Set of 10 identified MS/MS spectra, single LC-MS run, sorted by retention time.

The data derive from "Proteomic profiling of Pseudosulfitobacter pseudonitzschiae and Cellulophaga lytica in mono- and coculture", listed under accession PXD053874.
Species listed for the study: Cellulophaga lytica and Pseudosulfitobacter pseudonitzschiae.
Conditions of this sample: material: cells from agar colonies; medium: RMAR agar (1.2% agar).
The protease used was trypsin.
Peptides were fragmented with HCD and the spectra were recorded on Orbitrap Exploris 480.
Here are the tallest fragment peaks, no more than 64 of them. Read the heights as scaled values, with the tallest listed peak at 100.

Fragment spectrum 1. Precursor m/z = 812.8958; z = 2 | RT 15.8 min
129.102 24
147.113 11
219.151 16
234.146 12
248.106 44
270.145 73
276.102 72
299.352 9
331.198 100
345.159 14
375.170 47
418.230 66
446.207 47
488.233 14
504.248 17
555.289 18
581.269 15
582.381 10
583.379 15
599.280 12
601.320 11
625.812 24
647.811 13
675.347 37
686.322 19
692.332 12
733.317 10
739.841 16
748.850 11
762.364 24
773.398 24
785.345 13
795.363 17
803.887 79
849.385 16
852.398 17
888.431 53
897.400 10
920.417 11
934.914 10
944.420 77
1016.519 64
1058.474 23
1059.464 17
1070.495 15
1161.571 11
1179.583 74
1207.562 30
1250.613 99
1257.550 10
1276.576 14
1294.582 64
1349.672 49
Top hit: TC[+71.0371]VAYKDFAHSPSK
Match probability: 0.90
Annotated peaks: 331.198 -> y3, 1250.613 -> y11, 803.887 -> parent-H2O++, 1179.583 -> y10, 276.102 -> b2, 418.230 -> y4, 1294.582 -> b11, 1016.519 -> y9, 888.431 -> y8, 1349.672 -> y12, 446.207 -> b4, 375.170 -> b3, 248.106 -> a2, 675.347 -> y12++, 1207.562 -> b10, 773.398 -> y7, 762.364 -> y13++, 625.812 -> y11++, 129.102 -> y1-H2O, 555.289 -> y5, 852.398 -> b7, 739.841 -> b13++, 1070.495 -> b9, 345.159 -> internal C[+71.0371]VA, 1276.576 -> b11-H2O, 234.146 -> y2, 1161.571 -> y10-H2O, 147.113 -> y1

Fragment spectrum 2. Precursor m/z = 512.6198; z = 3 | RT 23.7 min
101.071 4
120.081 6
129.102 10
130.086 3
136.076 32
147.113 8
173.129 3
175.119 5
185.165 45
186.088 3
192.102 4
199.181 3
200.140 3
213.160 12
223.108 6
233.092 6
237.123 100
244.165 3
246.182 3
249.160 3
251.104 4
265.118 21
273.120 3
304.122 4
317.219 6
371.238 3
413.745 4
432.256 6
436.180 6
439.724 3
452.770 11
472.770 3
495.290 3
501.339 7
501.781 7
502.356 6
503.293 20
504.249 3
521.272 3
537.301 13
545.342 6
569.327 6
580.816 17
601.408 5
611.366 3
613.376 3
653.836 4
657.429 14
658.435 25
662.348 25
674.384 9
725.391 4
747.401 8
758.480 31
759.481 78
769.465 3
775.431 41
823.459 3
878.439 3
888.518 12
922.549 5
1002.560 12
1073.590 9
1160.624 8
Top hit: VIYSANITEIKER
Match probability: 0.99
Formula: C68H114N18O22
Calculated mass: 1534.8355 Da
Precursor error: +1.3 ppm
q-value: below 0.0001
Annotated peaks: 185.165 -> a2, 775.431 -> y6, 136.076 -> Imm-Y, 662.348 -> y11++, 580.816 -> y10++, 537.301 -> y9++, 1002.560 -> y8, 213.160 -> b2, 888.518 -> y7, 1073.590 -> y9, 674.384 -> y5, 1160.624 -> y10, 501.781 -> y8++, 545.342 -> y4, 436.180 -> internal YSAN, 432.256 -> y3, 175.119 -> y1, 653.836 -> y11-NH3++, 273.120 -> internal SAN
Further peaks fit a co-eluting peptide: TYTGVALAVK [z=2] - 147.113 -> y1, 246.182 -> y2, 265.118 -> b2, 317.219 -> y3, 501.339 -> y5, 657.429 -> y7, 758.480 -> y8

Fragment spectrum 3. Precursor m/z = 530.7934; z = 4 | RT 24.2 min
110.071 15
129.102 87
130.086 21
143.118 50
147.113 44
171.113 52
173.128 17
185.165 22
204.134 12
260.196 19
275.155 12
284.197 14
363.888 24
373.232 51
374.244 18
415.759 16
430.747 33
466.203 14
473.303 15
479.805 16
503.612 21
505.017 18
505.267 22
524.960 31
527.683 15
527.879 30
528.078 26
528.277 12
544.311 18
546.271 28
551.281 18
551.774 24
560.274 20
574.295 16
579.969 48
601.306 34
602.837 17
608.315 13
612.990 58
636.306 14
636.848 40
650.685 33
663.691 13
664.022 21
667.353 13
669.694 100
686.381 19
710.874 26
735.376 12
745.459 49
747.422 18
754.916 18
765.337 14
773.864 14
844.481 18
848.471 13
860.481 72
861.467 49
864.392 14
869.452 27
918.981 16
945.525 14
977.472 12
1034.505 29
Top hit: LGLVNDHVANGGLDGSKVNLK
Match probability: 0.99
Formula: C91H154N28O30
Calculated mass: 2119.1386 Da
Precursor error: +2.8 ppm
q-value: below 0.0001
Annotated peaks: 669.694 -> y20+++, 129.102 -> y1-H2O, 860.481 -> y8, 612.990 -> y18+++, 171.113 -> b2, 373.232 -> y7++, 143.118 -> a2, 745.459 -> y7, 579.969 -> y17+++, 147.113 -> y1, 636.848 -> y13++, 430.747 -> y8++, 650.685 -> y19+++, 869.452 -> y17++, 503.612 -> y15+++, 130.086 -> y1-NH3, 260.196 -> y2, 686.381 -> y14++, 544.311 -> y11++, 754.916 -> y15++, 374.244 -> y3, 918.981 -> y18++, 574.295 -> b12++, 473.303 -> y4, 110.071 -> Imm-H, 284.197 -> b3, 466.203 -> internal VNDH, 848.471 -> b8

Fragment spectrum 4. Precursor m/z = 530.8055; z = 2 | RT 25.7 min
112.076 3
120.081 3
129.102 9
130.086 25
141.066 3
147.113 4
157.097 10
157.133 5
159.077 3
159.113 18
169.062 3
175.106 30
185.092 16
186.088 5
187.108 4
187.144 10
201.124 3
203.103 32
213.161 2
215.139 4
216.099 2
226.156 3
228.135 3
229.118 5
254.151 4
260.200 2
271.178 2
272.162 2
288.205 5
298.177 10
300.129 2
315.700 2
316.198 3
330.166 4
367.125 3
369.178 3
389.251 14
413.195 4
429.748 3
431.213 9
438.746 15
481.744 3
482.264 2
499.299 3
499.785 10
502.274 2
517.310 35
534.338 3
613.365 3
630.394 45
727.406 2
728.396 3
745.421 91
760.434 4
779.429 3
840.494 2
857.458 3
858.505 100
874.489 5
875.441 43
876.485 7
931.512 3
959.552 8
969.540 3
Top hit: TTLDIQTIR
Match probability: 0.99
Formula: C45H81N13O16
Calculated mass: 1059.5924 Da
Precursor error: +3.8 ppm
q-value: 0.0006
Annotated peaks: 858.505 -> y7, 745.421 -> y6, 630.394 -> y5, 517.310 -> y4, 203.103 -> b2, 175.106 -> a2, 185.092 -> b2-H2O, 389.251 -> y3, 298.177 -> b3-H2O, 187.144 -> internal TL-CO, 431.213 -> b4, 959.552 -> y8, 288.205 -> y2, 229.118 -> internal LD, 330.166 -> internal TLD, 215.139 -> internal TL, 728.396 -> y6-NH3, 201.124 -> internal LD-CO, 499.299 -> y4-H2O, 613.365 -> y5-NH3, 727.406 -> y6-H2O, 840.494 -> y7-H2O, 315.700 -> y5++, 271.178 -> y2-NH3

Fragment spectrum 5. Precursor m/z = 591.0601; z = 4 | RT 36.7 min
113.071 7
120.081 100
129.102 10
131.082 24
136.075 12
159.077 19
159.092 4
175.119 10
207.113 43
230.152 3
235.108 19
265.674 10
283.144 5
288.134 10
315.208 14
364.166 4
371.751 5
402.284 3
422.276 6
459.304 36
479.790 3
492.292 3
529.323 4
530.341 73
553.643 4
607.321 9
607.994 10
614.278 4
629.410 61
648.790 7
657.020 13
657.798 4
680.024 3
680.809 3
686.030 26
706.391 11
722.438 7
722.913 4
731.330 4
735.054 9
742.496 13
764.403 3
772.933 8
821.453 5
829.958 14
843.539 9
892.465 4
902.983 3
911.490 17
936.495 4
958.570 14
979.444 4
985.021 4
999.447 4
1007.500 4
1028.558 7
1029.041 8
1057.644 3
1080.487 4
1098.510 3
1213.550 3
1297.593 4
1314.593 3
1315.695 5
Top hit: ASFSFYNTKEEVDTLVAGVKR
Match probability: 0.99
Formula: C106H165N27O34
Calculated mass: 2360.2012 Da
Precursor error: +4.3 ppm
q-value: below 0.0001
Annotated peaks: 120.081 -> Imm-F, 530.341 -> y5, 629.410 -> y6, 207.113 -> internal SF-CO, 459.304 -> y4, 686.030 -> y18+++, 131.082 -> a2, 159.077 -> b2, 235.108 -> internal SF, 911.490 -> y16++, 829.958 -> y15++, 958.570 -> y9, 315.208 -> y6++, 742.496 -> y7, 657.020 -> y17+++, 136.075 -> Imm-Y, 265.674 -> y5++, 175.119 -> y1, 288.134 -> b3-H2O, 607.994 -> y16+++, 843.539 -> y8, 735.054 -> y19+++, 772.933 -> y14++, 422.276 -> y8++, 371.751 -> y7++, 821.453 -> y15-NH3++, 985.021 -> y17++, 529.323 -> y10++, 553.643 -> y15+++, 402.284 -> y3, 479.790 -> y9++, 230.152 -> y4++, 902.983 -> y16-NH3++, 1057.644 -> y10

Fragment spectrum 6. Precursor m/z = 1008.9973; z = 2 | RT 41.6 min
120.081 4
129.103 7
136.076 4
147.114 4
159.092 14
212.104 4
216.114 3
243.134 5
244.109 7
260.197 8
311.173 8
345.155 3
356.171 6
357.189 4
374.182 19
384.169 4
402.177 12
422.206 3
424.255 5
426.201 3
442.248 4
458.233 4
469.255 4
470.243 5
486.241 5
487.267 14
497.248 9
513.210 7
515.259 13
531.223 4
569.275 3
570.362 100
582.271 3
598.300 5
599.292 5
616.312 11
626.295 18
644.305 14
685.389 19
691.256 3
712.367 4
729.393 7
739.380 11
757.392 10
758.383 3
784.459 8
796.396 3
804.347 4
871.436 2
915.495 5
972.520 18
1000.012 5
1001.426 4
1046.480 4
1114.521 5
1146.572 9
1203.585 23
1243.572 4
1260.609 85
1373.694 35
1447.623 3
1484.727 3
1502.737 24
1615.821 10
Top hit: GTGWLEIGGC[+71.0371]GMVDPNVLK
Match probability: 0.90
Annotated peaks: 570.362 -> y5, 1260.609 -> y12, 1373.694 -> y13, 1502.737 -> y14, 1203.585 -> y11, 374.182 -> a4, 685.389 -> y6, 626.295 -> b6-H2O, 972.520 -> y9, 644.305 -> b6, 487.267 -> a5, 159.092 -> Imm-W, 515.259 -> b5, 402.177 -> b4, 616.312 -> a6, 739.380 -> b7-H2O, 1615.821 -> y15, 757.392 -> b7, 497.248 -> b5-H2O, 1146.572 -> y10, 784.459 -> y7, 260.197 -> y2, 311.173 -> internal PNV, 244.109 -> internal GW, 729.393 -> a7, 129.103 -> y1-H2O, 243.134 -> internal LE, 915.495 -> y8, 424.255 -> internal PNVL, 147.114 -> y1, 384.169 -> b4-H2O, 1243.572 -> y12-NH3, 212.104 -> internal PN, 345.155 -> internal TGW, 1484.727 -> y14-H2O, 1447.623 -> b14, 216.114 -> internal GW-CO, 796.396 -> b8-H2O, 426.201 -> internal VDPN, 871.436 -> b9

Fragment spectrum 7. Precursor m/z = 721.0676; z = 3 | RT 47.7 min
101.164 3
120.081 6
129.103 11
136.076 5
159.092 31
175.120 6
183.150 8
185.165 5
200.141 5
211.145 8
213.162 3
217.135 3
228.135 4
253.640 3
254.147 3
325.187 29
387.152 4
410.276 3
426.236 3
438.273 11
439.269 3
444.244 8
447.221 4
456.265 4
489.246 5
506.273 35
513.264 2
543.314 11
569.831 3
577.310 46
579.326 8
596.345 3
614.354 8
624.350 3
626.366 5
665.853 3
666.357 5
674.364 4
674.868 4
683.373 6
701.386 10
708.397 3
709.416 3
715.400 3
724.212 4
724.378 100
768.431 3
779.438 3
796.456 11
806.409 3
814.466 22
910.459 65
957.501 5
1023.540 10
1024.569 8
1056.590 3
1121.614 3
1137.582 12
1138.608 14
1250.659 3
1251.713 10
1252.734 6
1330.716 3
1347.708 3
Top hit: SDKLVASIPLNLWFAPAYR
Match probability: 0.99
Formula: C103H157N25O26
Calculated mass: 2160.1732 Da
Precursor error: +3.6 ppm
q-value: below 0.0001
Annotated peaks: 724.378 -> y6, 910.459 -> y7, 577.310 -> y5, 506.273 -> y4, 159.092 -> Imm-W, 325.187 -> internal PLN, 814.466 -> b8, 1137.582 -> y9, 543.314 -> b5, 796.456 -> b8-H2O, 438.273 -> internal IPLN, 1023.540 -> y8, 701.386 -> b7, 1251.713 -> b12, 444.244 -> b4, 183.150 -> internal IP-CO, 614.354 -> b6, 211.145 -> internal IP, 683.373 -> b7-H2O, 120.081 -> Imm-F, 175.120 -> y1, 489.246 -> y4-NH3, 200.141 -> internal LN-CO, 136.076 -> Imm-Y, 626.366 -> b12++, 185.165 -> internal LV-CO, 674.868 -> y11++ 13C, 228.135 -> internal LN, 456.265 -> b9++, 447.221 -> y7-NH3++, 674.364 -> y11++, 715.400 -> parent-NH3+++, 1347.708 -> y11, 426.236 -> b4-H2O, 253.640 -> y4++, 1250.659 -> y10, 213.162 -> internal LV, 1121.614 -> b11-NH3, 665.853 -> y11-NH3++, 1330.716 -> y11-NH3, 624.350 -> internal PLNLW, 596.345 -> b6-H2O, 569.831 -> b11++

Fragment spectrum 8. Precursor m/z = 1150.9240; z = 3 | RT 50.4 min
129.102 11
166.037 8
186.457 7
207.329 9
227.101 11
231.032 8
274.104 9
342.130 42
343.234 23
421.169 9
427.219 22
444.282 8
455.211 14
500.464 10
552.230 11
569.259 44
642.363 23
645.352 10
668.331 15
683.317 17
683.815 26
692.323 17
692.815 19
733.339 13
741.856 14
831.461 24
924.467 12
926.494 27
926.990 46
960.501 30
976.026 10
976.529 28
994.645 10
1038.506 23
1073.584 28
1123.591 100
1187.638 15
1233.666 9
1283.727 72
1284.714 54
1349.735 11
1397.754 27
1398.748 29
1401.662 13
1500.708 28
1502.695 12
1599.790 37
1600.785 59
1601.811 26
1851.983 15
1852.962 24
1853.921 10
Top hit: SDAFVNFFRETSVVPEDINPILESVNSTPVK
Match probability: 0.90
Formula: C155H240N38O51
Calculated mass: 3449.7355 Da
Precursor error: +4.3 ppm
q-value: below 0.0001
Annotated peaks: 1283.727 -> y12, 1600.785 -> b14 13C, 926.990 -> y17++ 13C, 569.259 -> internal PEDIN, 342.130 -> internal PED, 1599.790 -> b14, 960.501 -> y9, 1398.748 -> y13 13C, 1073.584 -> y10, 1500.708 -> b13, 1397.754 -> y13, 926.494 -> y17++, 831.461 -> y8, 343.234 -> y3, 642.363 -> y12++, 692.815 -> b12-NH3++, 692.323 -> b12-H2O++, 1851.983 -> y17, 741.856 -> b13-H2O++, 455.211 -> internal PEDI, 1401.662 -> b12, 129.102 -> y1-H2O, 645.352 -> y6, 976.026 -> y18++, 421.169 -> b4, 274.104 -> b3, 444.282 -> y4

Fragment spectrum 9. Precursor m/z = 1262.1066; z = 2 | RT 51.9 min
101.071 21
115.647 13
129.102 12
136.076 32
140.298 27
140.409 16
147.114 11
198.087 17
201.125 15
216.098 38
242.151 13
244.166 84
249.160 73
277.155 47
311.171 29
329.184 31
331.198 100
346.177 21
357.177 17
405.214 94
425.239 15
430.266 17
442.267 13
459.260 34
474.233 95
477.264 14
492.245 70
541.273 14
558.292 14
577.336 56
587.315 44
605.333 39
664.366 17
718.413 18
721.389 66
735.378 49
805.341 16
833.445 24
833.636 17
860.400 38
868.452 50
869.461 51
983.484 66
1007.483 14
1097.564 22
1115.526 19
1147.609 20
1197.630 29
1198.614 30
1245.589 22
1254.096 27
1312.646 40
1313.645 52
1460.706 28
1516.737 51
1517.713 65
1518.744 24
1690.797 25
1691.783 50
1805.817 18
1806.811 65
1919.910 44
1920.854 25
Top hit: YIQSLLDC[+71.0371]GFDTIDFGSFVSPK
Match probability: 0.90
Annotated peaks: 331.198 -> y3, 474.233 -> b4-H2O, 405.214 -> b3, 244.166 -> y2, 249.160 -> a2, 492.245 -> b4, 983.484 -> y9, 721.389 -> y7, 577.336 -> y5, 1313.645 -> y12 13C, 869.461 -> y8 13C, 1516.737 -> y14, 868.452 -> y8, 277.155 -> b2, 587.315 -> b5-H2O, 1312.646 -> y12, 605.333 -> b5, 216.098 -> internal QS, 136.076 -> Imm-Y, 329.184 -> internal IQS, 1197.630 -> y11, 311.171 -> internal IQS-H2O, 1690.797 -> y15, 833.445 -> b7, 101.071 -> Imm-Q, 1115.526 -> y20-NH3++, 718.413 -> b6, 1805.817 -> y16, 664.366 -> y6, 430.266 -> y4, 198.087 -> internal QS-H2O, 201.125 -> internal SL, 1007.483 -> b8, 242.151 -> internal IQ, 442.267 -> internal IQSL, 129.102 -> y1-H2O, 147.114 -> y1

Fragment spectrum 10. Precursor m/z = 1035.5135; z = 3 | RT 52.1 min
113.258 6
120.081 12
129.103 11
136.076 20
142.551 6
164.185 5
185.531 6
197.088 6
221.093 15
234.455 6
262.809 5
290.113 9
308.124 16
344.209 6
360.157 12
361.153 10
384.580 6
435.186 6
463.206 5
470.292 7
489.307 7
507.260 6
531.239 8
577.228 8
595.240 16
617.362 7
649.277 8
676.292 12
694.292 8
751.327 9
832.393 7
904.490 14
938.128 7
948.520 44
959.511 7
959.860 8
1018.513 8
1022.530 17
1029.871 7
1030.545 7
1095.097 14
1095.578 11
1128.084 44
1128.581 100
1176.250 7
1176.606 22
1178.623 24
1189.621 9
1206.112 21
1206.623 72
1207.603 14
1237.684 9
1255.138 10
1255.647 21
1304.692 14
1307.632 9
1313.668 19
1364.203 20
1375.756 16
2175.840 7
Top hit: YGSATDVGVPDFIEFMAKDIPAYQTQLK
Match probability: 0.90
Formula: C142H214N32O44S
Calculated mass: 3103.5212 Da
Precursor error: -0.8 ppm
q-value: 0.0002
Annotated peaks: 1128.581 -> y19++ 13C, 1128.084 -> y19++, 948.520 -> y8, 1176.606 -> y10, 1206.112 -> y21++, 1255.647 -> y22++, 136.076 -> Imm-Y, 1375.756 -> y12, 595.240 -> b6, 308.124 -> b3, 221.093 -> b2, 360.157 -> internal PDF, 120.081 -> Imm-F, 676.292 -> b7-H2O, 129.103 -> y1-H2O, 361.153 -> b4-H2O, 751.327 -> b8, 290.113 -> b3-H2O, 577.228 -> b6-H2O, 694.292 -> b7, 617.362 -> y5, 489.307 -> y4, 832.393 -> b9-H2O